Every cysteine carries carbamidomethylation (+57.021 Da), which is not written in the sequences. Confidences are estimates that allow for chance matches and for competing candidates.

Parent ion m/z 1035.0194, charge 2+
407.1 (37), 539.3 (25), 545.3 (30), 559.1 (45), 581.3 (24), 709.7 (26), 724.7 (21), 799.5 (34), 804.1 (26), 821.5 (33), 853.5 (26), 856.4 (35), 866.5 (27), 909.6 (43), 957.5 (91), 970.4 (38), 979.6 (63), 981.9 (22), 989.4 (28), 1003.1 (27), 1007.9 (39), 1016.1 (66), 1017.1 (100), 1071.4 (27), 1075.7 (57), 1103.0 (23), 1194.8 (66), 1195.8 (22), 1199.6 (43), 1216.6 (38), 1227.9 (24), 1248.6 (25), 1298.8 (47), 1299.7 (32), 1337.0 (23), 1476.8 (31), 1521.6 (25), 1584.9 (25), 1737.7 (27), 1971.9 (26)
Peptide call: ANFTNANLEGALVTGNTSFK (confidence 0.60)
Ions assigned:
  853.5 y8
  957.5 b9-H2O
  1199.6 b12-NH3
  1216.6 b12
  1337.0 y13
  1521.6 y15

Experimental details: The sample was prepared from Ceratopteris richardii. Recorded for this sample: run type: fraction series; material: frond extract; extract: native extract, size exclusion chromatography. Protease used: trypsin. Recorded on Orbitrap Fusion. Expect fragment mass errors of up to 0.5 m/z.